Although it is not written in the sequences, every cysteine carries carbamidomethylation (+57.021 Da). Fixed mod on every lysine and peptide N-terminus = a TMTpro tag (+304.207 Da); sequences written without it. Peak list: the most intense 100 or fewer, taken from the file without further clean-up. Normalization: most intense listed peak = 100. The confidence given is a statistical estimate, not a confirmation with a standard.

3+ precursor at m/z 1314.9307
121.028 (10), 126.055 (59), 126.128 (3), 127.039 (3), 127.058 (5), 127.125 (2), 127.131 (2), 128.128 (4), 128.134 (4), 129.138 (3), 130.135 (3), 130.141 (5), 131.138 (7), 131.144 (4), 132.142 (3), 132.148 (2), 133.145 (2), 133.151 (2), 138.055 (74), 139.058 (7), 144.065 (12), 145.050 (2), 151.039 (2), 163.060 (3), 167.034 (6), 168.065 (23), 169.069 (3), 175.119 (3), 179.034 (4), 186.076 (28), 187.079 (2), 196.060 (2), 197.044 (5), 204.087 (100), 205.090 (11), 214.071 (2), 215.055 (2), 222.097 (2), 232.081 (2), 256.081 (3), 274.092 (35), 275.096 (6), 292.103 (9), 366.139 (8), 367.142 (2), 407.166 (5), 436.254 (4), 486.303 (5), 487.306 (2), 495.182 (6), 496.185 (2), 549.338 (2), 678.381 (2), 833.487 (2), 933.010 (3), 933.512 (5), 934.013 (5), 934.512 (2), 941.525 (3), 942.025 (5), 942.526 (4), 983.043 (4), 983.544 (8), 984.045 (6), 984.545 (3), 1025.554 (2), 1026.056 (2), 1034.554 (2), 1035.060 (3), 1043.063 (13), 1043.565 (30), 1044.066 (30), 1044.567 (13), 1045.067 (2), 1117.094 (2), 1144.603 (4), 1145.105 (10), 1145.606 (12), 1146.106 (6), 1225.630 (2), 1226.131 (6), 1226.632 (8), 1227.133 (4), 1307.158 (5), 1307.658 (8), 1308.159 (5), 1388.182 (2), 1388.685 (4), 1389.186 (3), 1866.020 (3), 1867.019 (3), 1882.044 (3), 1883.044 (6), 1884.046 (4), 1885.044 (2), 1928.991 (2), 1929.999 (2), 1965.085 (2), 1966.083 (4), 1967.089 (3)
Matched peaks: reporter ion (126.128); reporter ion (127.125); reporter ion (127.131); reporter ion (128.128); reporter ion (128.134); reporter ion (129.138); reporter ion (130.135); reporter ion (130.141); reporter ion (131.138); reporter ion (131.144); reporter ion (132.142); reporter ion (132.148); reporter ion (133.145); reporter ion (133.151); ox HexNAc fragment (138.055); ox HexNAc fragment 13C (139.058); ox HexNAc fragment (144.065); ox HexNAc-2H2O (168.065); ox HexNAc-2H2O 13C (169.069); y1 (175.119); ox HexNAc-H2O (186.076); ox HexNAc-H2O 13C (187.079); ox HexNAc (204.087); ox HexNAc 13C (205.090); ox HexHexNAc (366.139); ox HexHexNAc 13C (367.142); b1 (436.254); y4 (486.303); y4 13C (487.306); b2 (549.338); b3 (678.381); y7 (833.487); Y0^2 (941.525); Y0^2 13C (942.025); Y0^2 13C2 (942.526); Y1^2 (1043.063); Y1^2 13C (1043.565); Y1^2 13C2 (1044.066); Y1^2 13C3 (1044.567); Y2^2 (1144.603); Y2^2 13C (1145.105); Y2^2 13C2 (1145.606); Y2^2 13C3 (1146.106); Y3^2 (1225.630); Y3^2 13C (1226.131); Y3^2 13C2 (1226.632); Y3^2 13C3 (1227.133); Y0 (1882.044); Y0 13C (1883.044); Y0 13C2 (1884.046); Y0 13C3 (1885.044)
Best hit: MIENGSLSFLPTLR carrying about 2061 Da of N-glycan of unsettled composition
Estimated confidence: 90%
Observed mass: 3941.770 Da

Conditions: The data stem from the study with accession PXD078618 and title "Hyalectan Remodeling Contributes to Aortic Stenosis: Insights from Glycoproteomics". The sample is from Homo sapiens. Enzyme used for proteolysis: trypsin. MS instrument: Orbitrap Ascend | fragmentation: HCD.